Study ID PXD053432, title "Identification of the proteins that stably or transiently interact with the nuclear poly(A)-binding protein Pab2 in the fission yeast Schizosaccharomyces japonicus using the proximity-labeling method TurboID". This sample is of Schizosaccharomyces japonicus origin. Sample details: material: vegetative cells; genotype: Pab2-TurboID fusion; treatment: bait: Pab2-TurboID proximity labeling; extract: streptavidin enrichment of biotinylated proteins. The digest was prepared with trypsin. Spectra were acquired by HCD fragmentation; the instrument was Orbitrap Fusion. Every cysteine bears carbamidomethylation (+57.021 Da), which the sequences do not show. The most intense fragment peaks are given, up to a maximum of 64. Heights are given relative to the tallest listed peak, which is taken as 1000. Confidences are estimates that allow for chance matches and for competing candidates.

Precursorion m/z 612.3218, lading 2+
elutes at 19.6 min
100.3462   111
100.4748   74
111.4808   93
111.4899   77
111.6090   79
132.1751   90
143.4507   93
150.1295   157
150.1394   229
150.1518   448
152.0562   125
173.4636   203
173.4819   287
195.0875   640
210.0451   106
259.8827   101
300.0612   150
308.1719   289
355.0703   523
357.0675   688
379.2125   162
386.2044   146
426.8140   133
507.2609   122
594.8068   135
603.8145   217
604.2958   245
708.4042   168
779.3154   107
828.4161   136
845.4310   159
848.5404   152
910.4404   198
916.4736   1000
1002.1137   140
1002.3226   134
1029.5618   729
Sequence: GHIAQLAEQEK
Reliability: near certain, 99%
PTMs: none | Formula: C52H86N16O18 | Theoretical neutral mass: 1222.6306 Da | Precursor error: -1.3 ppm | Matched intensity: 44% | Species: Schizosaccharomyces japonicus | Neutral mass: 1222.629 Da | Peptide ends: one end was not made by the enzyme
Fragment annotation:
100.3462   111 ?
100.4748   74 ?
111.4808   93 ?
111.4899   77 ?
111.6090   79 ?
132.1751   90 ?
143.4507   93 ?
150.1295   157 ?
150.1394   229 ?
150.1518   448 ?
152.0562   125 ?
173.4636   203 ?
173.4819   287 ?
195.0875   640 b2
210.0451   106 ?
259.8827   101 ?
300.0612   150 ?
308.1719   289 b3
355.0703   523 ?
357.0675   688 ?
379.2125   162 b4
386.2044   146 y3-H2O
426.8140   133 ?
507.2609   122 b5
594.8068   135 ?
603.8145   217 prec-NH3²⁺
604.2958   245 y5
708.4042   168 ?
779.3154   107 ?
828.4161   136 y7-NH3
845.4310   159 y7
848.5404   152 ?
910.4404   198 ?
916.4736   1000 y8
1002.1137   140 ?
1002.3226   134 ?
1029.5618   729 y9